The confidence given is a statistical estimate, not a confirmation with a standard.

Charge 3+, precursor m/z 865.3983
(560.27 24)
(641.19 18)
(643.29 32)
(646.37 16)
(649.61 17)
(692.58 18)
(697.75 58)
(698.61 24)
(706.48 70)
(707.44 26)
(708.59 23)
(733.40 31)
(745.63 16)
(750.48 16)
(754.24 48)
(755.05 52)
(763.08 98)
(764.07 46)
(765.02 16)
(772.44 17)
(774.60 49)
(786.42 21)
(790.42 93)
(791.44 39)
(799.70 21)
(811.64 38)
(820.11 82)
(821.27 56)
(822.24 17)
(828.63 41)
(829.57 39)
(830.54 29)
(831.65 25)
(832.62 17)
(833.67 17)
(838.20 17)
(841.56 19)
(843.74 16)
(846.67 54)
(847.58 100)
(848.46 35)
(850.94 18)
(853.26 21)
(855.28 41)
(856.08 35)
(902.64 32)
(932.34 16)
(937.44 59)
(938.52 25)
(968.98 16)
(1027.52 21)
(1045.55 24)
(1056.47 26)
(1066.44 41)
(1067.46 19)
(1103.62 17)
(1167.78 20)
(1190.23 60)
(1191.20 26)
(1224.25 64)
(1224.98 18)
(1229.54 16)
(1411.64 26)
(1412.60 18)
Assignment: TLSVEQN[+0.9840]YDKWYEFGSEQEIK
How sure: possible, 45%
Could also be: TLSVEQ[+0.9840]NYDKWYEFGSEQEIK - unlikely, 10%; TLSVEQNYDKWYEFGSEQEIK via the M+1 peak - unlikely, 5%
Observed mass: 2593.173 Da
What each peak is under the best match:
(560.27 24) = ?
(641.19 18) = b6-NH3
(643.29 32) = ?
(646.37 16) = y5
(649.61 17) = ?
(692.58 18) = ?
(697.75 58) = ?
(698.61 24) = ?
(706.48 70) = ?
(707.44 26) = ?
(708.59 23) = ?
(733.40 31) = y6
(745.63 16) = ?
(750.48 16) = ?
(754.24 48) = ?
(755.05 52) = ?
(763.08 98) = ?
(764.07 46) = ?
(765.02 16) = ?
(772.44 17) = y12++ or y7-H2O
(774.60 49) = ?
(786.42 21) = ?
(790.42 93) = y7
(791.44 39) = y7 M+1
(799.70 21) = ?
(811.64 38) = ?
(820.11 82) = ?
(821.27 56) = ?
(822.24 17) = ?
(828.63 41) = ?
(829.57 39) = ?
(830.54 29) = ?
(831.65 25) = ?
(832.62 17) = ?
(833.67 17) = ?
(838.20 17) = ?
(841.56 19) = ?
(843.74 16) = ?
(846.67 54) = ?
(847.58 100) = ?
(848.46 35) = ?
(850.94 18) = ?
(853.26 21) = ?
(855.28 41) = ?
(856.08 35) = ?
(902.64 32) = ?
(932.34 16) = ?
(937.44 59) = y8
(938.52 25) = y8 M+1
(968.98 16) = y15++
(1027.52 21) = ?
(1045.55 24) = ?
(1056.47 26) = ?
(1066.44 41) = y9
(1067.46 19) = y9 M+1
(1103.62 17) = b18++
(1167.78 20) = ?
(1190.23 60) = ?
(1191.20 26) = ?
(1224.25 64) = ?
(1224.98 18) = b20++
(1229.54 16) = y10
(1411.64 26) = ?
(1412.60 18) = ?

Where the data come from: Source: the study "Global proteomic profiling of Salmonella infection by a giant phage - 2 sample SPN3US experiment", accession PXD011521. enzyme=trypsin. Run on LTQ Orbitrap Velos. Fragment masses are of low resolution, good to about 0.5 m/z.